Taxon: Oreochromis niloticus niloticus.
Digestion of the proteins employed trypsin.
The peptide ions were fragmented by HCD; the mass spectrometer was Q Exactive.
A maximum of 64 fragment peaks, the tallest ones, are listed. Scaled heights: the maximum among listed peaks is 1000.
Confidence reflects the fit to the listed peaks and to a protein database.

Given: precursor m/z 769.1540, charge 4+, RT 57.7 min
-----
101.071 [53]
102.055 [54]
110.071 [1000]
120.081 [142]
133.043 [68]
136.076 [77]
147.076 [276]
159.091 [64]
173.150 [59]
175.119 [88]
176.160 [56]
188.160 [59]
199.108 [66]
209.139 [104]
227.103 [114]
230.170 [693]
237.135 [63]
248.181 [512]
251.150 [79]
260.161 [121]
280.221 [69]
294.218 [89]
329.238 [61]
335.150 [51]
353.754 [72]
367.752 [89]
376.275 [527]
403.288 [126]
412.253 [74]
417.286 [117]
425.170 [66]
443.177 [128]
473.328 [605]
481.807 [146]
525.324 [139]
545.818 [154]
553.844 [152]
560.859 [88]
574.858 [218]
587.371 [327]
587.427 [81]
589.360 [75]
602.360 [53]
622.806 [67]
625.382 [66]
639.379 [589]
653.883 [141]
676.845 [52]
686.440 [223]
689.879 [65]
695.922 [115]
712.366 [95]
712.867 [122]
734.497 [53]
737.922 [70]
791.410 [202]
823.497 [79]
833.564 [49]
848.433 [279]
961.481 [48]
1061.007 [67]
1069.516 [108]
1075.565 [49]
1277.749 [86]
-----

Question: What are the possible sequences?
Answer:
1. [+229.1629]-K[+229.1629]FVLC[+57.0215]AEC[+57.0215]DNPETDLHVNPK[+229.1629], probability 99%

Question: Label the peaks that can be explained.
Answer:
ion	m/z
y1	376.28
y2	473.33
y3	587.37
y4	686.44
y5	823.50
y5++	412.25
y10++	689.88
b1	587.43
b1++	294.22
b2	734.50
b2++	367.75
b3	833.56
b3++	417.29
b5++	553.84
b6++	589.36
b7++	653.88
b9++	791.41
b10++	848.43
b12++	961.48
b14++	1069.52
b14-NH3++	1061.01
internal-PE-CO	199.11
internal-HV-CO	209.14
internal-PE	227.10
internal-HV	237.14
internal-LH	251.15
internal-PETD	443.18
E immonium	102.06
H immonium	110.07
F immonium	120.08
C(cam) immonium	133.04
cleaved tag	230.17